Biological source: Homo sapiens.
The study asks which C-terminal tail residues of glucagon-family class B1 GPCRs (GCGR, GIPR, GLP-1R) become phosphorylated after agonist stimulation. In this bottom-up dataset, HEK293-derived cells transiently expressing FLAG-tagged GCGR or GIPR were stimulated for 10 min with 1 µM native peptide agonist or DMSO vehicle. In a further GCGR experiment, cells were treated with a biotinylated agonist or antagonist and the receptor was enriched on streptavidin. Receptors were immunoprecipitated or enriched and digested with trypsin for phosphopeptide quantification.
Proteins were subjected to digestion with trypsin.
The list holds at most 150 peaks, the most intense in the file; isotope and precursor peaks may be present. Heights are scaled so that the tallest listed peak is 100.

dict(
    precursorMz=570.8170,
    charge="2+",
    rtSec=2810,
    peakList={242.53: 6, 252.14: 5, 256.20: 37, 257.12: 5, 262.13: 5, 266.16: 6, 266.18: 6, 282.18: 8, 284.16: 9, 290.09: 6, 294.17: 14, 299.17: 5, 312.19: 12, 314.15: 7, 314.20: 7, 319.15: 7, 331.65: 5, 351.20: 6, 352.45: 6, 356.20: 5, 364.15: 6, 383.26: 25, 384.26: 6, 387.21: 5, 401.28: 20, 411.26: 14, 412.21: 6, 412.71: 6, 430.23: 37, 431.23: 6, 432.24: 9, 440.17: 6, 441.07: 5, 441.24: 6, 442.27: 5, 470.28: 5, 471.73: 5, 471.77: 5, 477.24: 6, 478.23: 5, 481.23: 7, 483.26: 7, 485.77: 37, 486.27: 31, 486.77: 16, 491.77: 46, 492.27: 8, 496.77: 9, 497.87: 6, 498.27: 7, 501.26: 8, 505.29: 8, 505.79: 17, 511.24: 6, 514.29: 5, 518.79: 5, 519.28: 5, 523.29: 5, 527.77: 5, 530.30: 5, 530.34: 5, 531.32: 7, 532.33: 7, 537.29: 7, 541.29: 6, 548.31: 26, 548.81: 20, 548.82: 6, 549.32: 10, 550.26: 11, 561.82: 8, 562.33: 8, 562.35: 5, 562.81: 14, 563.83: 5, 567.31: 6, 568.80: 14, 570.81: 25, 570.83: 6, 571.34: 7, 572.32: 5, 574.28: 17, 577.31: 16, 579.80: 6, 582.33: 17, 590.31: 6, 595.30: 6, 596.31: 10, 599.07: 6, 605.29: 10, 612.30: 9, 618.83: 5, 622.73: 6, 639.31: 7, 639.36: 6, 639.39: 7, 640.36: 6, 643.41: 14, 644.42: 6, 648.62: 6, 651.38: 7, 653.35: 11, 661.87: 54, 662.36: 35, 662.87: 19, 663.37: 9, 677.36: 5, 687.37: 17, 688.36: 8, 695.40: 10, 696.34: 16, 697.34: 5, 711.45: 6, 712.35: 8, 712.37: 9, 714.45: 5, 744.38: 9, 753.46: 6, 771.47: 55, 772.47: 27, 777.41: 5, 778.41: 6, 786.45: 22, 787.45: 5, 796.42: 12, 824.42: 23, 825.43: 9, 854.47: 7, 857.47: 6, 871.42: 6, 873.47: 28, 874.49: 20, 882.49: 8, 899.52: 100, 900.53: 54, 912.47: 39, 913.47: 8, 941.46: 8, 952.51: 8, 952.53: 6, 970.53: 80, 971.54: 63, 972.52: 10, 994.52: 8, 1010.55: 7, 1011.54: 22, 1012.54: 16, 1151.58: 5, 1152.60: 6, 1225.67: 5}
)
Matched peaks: 266.16 -> y_2-H2O | 284.16 -> y_2 | 485.77 -> y_8++ | 486.27 -> y_8++ 13C | 486.77 -> y_8++ 13C2 | 561.82 -> precursor-H2O++ | 562.33 -> precursor-H2O++ 13C | 639.39 -> y_5 | 744.38 -> b_6 | 786.45 -> y_6 | 787.45 -> y_6 13C | 857.47 -> b_7 | 873.47 -> y_7 | 952.53 -> y_8-H2O | 970.53 -> y_8 | 971.54 -> y_8 13C | 994.52 -> b_8
Best match: [Carbamidomethyl]-LPSFELLHK (85%); other (15%)
Calculated monoisotopic mass: 1139.6339 Da | Intensity explained: 18% | Protein match: DNA damage-binding protein 1 (DDB1, Q16531) | Protein positions: 571-579 | Organism: Homo sapiens | Precursor neutral mass: 1139.619 Da | Order taken from the database: E5-L6